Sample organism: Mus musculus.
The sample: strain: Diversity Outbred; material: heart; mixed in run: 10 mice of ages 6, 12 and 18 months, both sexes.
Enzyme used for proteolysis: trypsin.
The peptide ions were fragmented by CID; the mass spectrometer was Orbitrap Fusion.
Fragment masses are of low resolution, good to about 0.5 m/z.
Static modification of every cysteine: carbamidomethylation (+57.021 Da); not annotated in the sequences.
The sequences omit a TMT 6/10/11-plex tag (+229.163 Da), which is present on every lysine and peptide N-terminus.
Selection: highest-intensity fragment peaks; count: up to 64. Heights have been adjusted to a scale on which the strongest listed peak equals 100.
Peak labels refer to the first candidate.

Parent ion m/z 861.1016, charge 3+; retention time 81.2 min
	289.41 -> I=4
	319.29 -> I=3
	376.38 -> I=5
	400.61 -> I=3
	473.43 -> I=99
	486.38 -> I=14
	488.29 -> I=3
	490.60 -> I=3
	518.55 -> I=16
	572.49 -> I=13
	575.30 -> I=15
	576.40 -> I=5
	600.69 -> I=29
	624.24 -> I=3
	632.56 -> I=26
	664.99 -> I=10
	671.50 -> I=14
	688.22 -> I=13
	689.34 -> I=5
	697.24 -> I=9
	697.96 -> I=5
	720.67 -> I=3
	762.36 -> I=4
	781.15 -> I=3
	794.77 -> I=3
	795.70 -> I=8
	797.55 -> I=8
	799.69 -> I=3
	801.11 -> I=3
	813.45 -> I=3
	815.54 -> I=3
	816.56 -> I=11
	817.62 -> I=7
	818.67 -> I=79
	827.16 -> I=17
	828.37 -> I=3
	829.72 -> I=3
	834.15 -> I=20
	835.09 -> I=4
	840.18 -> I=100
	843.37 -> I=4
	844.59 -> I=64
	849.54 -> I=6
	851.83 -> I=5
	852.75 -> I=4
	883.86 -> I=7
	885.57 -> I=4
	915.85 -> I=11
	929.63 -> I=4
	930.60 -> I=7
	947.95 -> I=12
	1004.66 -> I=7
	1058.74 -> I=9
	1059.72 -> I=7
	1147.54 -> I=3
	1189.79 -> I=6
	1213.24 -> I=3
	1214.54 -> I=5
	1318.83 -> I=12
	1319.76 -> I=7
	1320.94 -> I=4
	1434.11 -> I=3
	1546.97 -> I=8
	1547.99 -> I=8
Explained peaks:
632.56 → b7²⁺
827.16 → b10²⁺
518.55 → b5²⁺
575.30 → y5 or b6²⁺
671.50 → y6-NH3
688.22 → y6 or b8-H2O²⁺
1318.83 → y11
947.95 → b12²⁺
915.85 → y16-H2O²⁺
816.56 → y7
1058.74 → y9
697.24 → b8²⁺
1546.97 → y13
1547.99 → y13+i
883.86 → b11²⁺
1059.72 → y9+i
817.62 → y7+i
1319.76 → y11+i
1189.79 → y10
929.63 → y8
289.41 → y2
488.29 → y4
1147.54 → b16²⁺
First choice: KM(+15.99)EGDLN(+0.98)EMEIQLSQANR
Match probability: 0.98
Error: -3.9 ppm
Cleavages seen: 9 of 17
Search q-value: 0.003